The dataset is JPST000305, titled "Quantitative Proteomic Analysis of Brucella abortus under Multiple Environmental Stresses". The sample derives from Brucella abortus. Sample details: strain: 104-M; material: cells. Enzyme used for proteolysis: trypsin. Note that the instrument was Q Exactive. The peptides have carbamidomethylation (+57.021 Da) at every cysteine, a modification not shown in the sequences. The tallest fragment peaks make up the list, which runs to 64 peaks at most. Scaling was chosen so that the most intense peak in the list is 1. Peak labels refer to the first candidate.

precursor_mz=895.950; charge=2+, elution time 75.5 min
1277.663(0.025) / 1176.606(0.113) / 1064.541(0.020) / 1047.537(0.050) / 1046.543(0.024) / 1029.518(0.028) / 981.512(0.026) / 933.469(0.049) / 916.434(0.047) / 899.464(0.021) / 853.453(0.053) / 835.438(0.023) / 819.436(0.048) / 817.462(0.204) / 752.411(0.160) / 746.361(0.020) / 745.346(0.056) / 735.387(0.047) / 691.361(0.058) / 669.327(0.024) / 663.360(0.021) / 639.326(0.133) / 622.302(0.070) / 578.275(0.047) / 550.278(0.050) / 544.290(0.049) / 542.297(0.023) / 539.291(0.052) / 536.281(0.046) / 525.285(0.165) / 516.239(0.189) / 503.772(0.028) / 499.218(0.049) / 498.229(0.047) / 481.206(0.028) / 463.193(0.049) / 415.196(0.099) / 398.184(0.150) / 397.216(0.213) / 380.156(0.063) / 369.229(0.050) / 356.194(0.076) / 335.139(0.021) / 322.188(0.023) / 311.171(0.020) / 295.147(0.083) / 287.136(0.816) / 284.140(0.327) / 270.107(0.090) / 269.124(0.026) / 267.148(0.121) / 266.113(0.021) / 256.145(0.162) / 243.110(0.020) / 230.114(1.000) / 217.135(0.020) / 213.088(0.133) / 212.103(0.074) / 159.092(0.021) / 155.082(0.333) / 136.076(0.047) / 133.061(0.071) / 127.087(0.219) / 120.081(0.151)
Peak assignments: 133.061 = y1; 230.114 = y2; 287.136 = y3; 415.196 = y4; 516.239 = y5; 745.346 = y7; 295.147 = b2; 578.275 = b4; 691.361 = b5; 933.469 = b7; 1046.543 = b8; 212.103 = y2-H2O; 213.088 = y2-NH3; 269.124 = y3-H2O; 270.107 = y3-NH3; 498.229 = y5-H2O; 499.218 = y5-NH3; 916.434 = b7-NH3; 1029.518 = b8-NH3; 267.148 = a2; 550.278 = a4; 127.087 = int(GP-CO); 155.082 = int(GP); 243.110 = int(QN); 256.145 = int(PW-CO); 284.140 = int(PW); 356.194 = int(IQN); 525.285 = int(PWIQ); 544.290 = int(FPWI); 639.326 = int(PWIQN); 752.411 = int(PWIQNI); 120.081 = imm F; 159.092 = imm W
ID: FFPWIQNITQTQGPN [almost certain]
Formula: C84H119N21O23 | Calculated mass: 1789.8788 Da | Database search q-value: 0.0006 | From protein: Cobalamin synthesis protein/P47K family protein (BruAb2_0247, Q579K0) | Organism: Brucella abortus | Measured neutral mass: 1789.885 Da | Cleavage: one end was not made by the enzyme | Order taken from the database: P3-W4, Q6-N7, T9-Q10